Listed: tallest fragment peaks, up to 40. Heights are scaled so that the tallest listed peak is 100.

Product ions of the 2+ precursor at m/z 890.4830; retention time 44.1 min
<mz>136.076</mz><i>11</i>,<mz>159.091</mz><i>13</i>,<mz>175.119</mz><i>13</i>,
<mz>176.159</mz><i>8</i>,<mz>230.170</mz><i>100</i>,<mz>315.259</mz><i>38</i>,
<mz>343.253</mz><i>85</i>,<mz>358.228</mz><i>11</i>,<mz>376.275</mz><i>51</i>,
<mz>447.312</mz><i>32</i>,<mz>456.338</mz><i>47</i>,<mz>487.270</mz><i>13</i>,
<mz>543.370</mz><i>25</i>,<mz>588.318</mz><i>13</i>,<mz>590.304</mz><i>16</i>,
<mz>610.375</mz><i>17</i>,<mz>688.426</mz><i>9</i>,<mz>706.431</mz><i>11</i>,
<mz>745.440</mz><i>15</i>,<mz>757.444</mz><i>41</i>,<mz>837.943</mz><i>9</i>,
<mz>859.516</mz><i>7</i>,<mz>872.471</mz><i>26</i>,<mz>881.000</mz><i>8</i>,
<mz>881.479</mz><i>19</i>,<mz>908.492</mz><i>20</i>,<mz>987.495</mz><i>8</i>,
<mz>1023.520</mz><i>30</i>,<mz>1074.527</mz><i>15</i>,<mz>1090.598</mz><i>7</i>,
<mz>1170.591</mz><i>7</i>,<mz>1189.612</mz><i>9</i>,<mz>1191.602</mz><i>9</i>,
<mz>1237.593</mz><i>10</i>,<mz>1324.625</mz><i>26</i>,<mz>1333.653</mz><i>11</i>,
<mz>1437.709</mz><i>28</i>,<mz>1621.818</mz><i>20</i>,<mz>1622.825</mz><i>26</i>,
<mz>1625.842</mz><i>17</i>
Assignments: [(230.170, "intact tag"), (343.253, "b1"), (376.275, "y1"), (456.338, "b2"), (757.444, "y4"), (315.259, "a1"), (447.312, "y2"), (1023.520, "b7"), (1437.709, "y10"), (872.471, "y5"), (1324.625, "y9"), (543.370, "b3"), (908.492, "b6"), (881.479, "precursor-H2O²⁺"), (610.375, "y3"), (1074.527, "y7"), (136.076, "imm Y"), (1333.653, "b9"), (706.431, "b4"), (1237.593, "y8"), (688.426, "b4-H2O"), (987.495, "y6"), (1170.591, "b8")]
Interpretation: [+229.1629]-IISYSDDFYAK[+229.1629] (99%)
Modifications: a TMT 6/10/11-plex tag on the N-terminus and a TMT 6/10/11-plex tag on K11 | Theoretical neutral mass: 1778.9496 Da | Error: +1.0 ppm | Explained intensity: 76% | Bonds covered: 10 of 10 | Protein: Uncharacterized protein (DQK91_06345, A0A6P1ZM60) | Taxon: Oceanidesulfovibrio marinus | Neutral mass: 1778.951 Da | Order taken from the database: none

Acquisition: The sample under study is from Oceanidesulfovibrio marinus. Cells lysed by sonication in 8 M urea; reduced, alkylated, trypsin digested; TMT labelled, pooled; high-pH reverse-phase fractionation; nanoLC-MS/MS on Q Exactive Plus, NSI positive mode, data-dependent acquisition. Experimental condition: run type: fraction series; strain: CS1; material: cells. Digest: trypsin. The peptide ions were fragmented by HCD; the mass spectrometer was Q Exactive Plus.